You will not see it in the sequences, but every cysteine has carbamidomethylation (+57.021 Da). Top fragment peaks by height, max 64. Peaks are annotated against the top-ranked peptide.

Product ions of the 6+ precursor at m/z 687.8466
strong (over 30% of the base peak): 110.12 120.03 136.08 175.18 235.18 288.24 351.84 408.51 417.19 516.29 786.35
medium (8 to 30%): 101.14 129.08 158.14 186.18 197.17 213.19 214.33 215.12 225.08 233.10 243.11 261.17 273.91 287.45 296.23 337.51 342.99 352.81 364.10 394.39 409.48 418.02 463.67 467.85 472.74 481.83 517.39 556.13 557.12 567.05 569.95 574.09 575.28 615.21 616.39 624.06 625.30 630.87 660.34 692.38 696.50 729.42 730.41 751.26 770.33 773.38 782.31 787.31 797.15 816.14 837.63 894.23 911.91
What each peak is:
- y1 +R, 175.18
- y2 +L, 288.24
- y3 +E, 417.19
- y4 +V, 516.29
- y5 +V, 615.21
- y6 +N, 729.42
- y7 +G, 786.35
- b2 +HP, 235.18
- b5 +DSH, 574.09
- b6^2+ +Q, 351.84
- b7^2+ +L, 408.51
- b8^2+ +F, 481.83
- b10^2+ +IG, 567.05
- b11^2+ +N, 624.06
- b5-H2O, 556.13
- Imm-H, 110.12
- Imm-F, 120.03
- Imm-Y, 136.08
- y3 iso1, 418.02
- y4 iso1, 517.39
- y5 iso1, 616.39
- y7 iso1, 787.31
Possible identities:
1. HPDSHQLFIGNLPHEVDKSELKDFFQNYGNVVELR: confident, 99%
PTMs: none | Precursor error: -0.9 ppm | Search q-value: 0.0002 | Precursor neutral mass: 4121.036 Da | Order not shown by the fragments: H1-P2, D3-H5, I9-G10, L12-Y28

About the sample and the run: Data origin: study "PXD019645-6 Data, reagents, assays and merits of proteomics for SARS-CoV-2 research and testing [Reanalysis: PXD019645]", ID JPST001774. Enzyme: trypsin. Measurements were performed with Orbitrap Fusion Lumos as the instrument. Fragment m/z values are accurate only to about 0.5.